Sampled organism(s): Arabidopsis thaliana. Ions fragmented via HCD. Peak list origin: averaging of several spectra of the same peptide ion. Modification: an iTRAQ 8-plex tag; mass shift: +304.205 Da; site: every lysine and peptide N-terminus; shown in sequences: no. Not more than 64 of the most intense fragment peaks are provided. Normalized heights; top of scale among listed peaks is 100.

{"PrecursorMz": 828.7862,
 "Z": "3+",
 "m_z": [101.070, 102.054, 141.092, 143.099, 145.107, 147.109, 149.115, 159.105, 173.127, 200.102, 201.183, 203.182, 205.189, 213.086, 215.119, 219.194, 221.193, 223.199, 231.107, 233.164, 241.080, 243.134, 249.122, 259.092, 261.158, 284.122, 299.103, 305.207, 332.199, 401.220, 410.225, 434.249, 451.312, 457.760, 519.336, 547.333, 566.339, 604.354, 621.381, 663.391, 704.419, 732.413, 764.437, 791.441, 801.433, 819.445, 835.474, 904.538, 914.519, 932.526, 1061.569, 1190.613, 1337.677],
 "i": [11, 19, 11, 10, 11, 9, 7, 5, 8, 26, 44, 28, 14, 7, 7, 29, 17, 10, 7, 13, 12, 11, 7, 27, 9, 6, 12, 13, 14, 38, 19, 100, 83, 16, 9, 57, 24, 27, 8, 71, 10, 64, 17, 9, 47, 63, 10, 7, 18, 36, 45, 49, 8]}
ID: EIGQSLEEFLAQATPDK (prob. 0.99)
Mods: only the fixed ones
Chemical formula: C96[13C]14H178N26[15N]2O36
Calculated monoisotopic mass: 2483.3369 Da
Source protein: Sedoheptulose-1,7-bisphosphatase, chloroplastic (At3g55800, P46283)
Residues: 75-91
Protein's organism: Arabidopsis thaliana
Residues whose order the peaks leave open: L10-Q12
Peak assignments: 101.070: immonium Q, 102.054: immonium E, 200.102: int(AQ), 213.086: int(PD), 233.164: int(FL-CO), 241.080: int(EE-H2O), 243.134: int(LE), 259.092: int(EE), 261.158: int(FL), 305.207: tag ion, 332.199: y3^2+, 434.249: b1, 451.312: y1, 519.336: a2, 547.333: b2, 566.339: y2, 604.354: b3, 663.391: y3, 704.419: a4, 732.413: b4, 764.437: y4, 791.441: a5, 801.433: b5-H2O, 819.445: b5, 835.474: y5, 904.538: a6, 914.519: b6-H2O, 932.526: b6, 1061.569: b7, 1190.613: b8, 1337.677: b9